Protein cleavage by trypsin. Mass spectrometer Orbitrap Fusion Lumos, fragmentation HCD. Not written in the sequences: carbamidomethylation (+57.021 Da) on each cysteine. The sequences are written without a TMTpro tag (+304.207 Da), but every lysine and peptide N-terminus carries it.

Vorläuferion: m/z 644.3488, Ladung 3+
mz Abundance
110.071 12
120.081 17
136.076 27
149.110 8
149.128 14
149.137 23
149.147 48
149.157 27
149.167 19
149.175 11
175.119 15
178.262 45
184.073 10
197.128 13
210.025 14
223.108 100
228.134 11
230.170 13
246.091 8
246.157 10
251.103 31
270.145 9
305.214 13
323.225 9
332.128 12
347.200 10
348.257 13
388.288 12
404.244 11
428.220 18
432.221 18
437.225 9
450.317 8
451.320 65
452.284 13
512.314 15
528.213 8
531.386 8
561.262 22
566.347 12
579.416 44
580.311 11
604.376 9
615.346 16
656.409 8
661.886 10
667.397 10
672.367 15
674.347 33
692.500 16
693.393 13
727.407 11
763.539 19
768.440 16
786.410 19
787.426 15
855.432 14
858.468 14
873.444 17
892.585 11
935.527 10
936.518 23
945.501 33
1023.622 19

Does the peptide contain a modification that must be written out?
None to report.

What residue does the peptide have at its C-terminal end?
Arginine (R).

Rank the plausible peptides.
FYGNSLSAILEGEAR, high

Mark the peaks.
175.119 (y1), 246.157 (y2), 432.221 (y4), 561.262 (y5), 674.347 (y6), 787.426 (y7), 858.468 (y8), 945.501 (y9), 452.284 (b1), 615.346 (b2), 672.367 (b3), 786.410 (b4), 873.444 (b5), 855.432 (b5-H2O), 120.081 (imm. F), 136.076 (imm. Y), 305.214 (tag ion)

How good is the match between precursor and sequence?
The deviation from the calculated m/z of 644.3446 is +6.5 ppm.

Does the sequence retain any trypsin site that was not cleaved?
None present.

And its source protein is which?
Oxysterol-binding protein-related protein 8 (Osbpl8, B9EJ86), residues 542 to 556.